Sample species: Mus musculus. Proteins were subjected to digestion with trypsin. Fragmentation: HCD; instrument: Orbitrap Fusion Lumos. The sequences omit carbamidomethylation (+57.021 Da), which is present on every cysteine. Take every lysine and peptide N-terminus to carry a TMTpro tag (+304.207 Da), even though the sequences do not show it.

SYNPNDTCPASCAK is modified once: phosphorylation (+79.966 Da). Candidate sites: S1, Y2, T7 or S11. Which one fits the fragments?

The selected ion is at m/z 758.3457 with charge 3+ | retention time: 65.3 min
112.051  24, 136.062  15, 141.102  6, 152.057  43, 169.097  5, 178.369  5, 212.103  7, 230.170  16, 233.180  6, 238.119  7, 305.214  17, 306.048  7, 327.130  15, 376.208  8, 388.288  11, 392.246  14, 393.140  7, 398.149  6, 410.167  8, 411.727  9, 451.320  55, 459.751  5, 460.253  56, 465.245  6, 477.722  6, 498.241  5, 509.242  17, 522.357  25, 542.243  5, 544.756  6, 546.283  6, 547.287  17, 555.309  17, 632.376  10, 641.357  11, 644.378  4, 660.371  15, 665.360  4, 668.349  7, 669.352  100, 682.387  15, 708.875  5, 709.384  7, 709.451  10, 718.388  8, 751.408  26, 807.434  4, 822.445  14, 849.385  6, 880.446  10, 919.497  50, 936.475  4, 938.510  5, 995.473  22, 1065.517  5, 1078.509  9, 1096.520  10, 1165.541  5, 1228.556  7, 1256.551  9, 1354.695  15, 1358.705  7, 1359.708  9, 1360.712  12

ion(s): y6²⁺ at 509.242, b7 at 1096.520 and b8 at 1256.551 | fits: S11 | does not fit: T7. S11 fits y6²⁺ at 509.242, b3 at 669.352 and b6 at 995.473; the alternative, Y2, fails to. It is S11, and not S1, that fits y6²⁺ at 509.242, b3 at 669.352 and b6 at 995.473. The site is S11: SYNPNDTCPAS[Phospho]CAK.

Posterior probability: 99%
What each peak is:
| m/z | ion |
|---|---|
| 141.102 | int PA-CO |
| 169.097 | int PA |
| 212.103 | int NP |
| 305.214 | intact tag |
| 327.130 | int PND |
| 376.208 | y4-H3PO4²⁺ |
| 392.246 | b1 |
| 411.727 | y5-H3PO4²⁺ |
| 451.320 | y1 |
| 460.253 | y6-H3PO4²⁺ |
| 509.242 | y6²⁺ |
| 522.357 | y2 |
| 555.309 | b2 |
| 641.357 | a3 |
| 665.360 | y3-NH3 |
| 669.352 | b3 |
| 682.387 | y3 |
| 751.408 | y4-H3PO4 |
| 822.445 | y5-H3PO4 |
| 849.385 | y4 |
| 880.446 | b5 |
| 919.497 | y6-H3PO4 |
| 995.473 | b6 |
| 1078.509 | b7-H2O |
| 1096.520 | b7 |
| 1228.556 | a8 |
| 1256.551 | b8 |